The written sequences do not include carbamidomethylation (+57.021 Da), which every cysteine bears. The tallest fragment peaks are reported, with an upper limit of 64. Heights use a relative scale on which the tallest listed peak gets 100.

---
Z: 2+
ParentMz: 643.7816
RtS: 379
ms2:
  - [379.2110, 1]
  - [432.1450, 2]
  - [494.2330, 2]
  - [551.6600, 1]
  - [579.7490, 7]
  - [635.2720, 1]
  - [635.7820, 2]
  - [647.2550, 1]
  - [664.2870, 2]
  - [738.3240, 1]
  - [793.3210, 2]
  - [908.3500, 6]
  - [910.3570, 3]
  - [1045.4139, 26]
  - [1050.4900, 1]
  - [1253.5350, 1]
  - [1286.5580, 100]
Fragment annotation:
  664.2870 y5
  793.3210 y6
  908.3500 y7
  1045.4139 y8
  579.7490 y9^2
  379.2110 b4
  494.2330 b5
  647.2550 y5-NH3
  635.2720 precursor-NH3^2
  1286.5580 precursor
Candidates, best first:
1. GALHDENTCNR | 0.99
PTMs: only the fixed ones; Molecular formula: C49H79N19O20S; Theoretical neutral mass: 1285.5469 Da; Explained intensity: 92%; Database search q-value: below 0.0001; Organism: Homo sapiens; Measured neutral mass: 1285.549 Da

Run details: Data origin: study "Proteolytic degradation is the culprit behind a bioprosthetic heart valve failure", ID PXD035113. The sample under study is from Homo sapiens. Digestion enzyme: trypsin. For these measurements the instrument was maXis.